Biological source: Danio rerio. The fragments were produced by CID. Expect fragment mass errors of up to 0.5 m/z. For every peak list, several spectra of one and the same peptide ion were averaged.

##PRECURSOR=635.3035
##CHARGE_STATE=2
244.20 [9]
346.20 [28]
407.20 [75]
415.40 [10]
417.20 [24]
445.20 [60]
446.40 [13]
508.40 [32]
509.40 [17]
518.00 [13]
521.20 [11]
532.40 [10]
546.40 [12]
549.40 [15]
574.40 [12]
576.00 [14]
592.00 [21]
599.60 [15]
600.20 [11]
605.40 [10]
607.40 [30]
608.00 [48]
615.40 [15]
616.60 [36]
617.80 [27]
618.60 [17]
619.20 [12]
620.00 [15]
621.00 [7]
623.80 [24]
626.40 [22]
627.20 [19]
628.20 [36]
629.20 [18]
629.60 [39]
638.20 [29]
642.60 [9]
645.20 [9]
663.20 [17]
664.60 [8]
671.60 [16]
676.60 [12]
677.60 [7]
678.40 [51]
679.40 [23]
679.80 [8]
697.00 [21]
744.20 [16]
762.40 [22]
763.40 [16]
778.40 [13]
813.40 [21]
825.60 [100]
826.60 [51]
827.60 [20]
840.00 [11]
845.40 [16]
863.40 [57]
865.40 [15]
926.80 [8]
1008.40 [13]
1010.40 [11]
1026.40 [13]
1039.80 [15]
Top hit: DDDVFAVTYPK (prob. 99%)
Mods: none
Theoretical neutral mass: 1268.5925 Da
Explained intensity: 46%
Cleavages seen: 7 of 10
Residues whose order the peaks leave open: P10-K11
Peak assignments:
y2: 244.20
y3: 407.20
y4: 508.40
y5: 607.40
y6: 678.40
y7: 825.60
b3: 346.20
b4: 445.20
b7: 762.40
b8: 863.40
b9: 1026.40
b6-H2O: 645.20
b8-H2O: 845.40
b9-H2O: 1008.40
a4: 417.20
p-H2O++: 626.40
b4 M+1: 446.40
y6 M+1: 679.40
y7 M+1: 826.60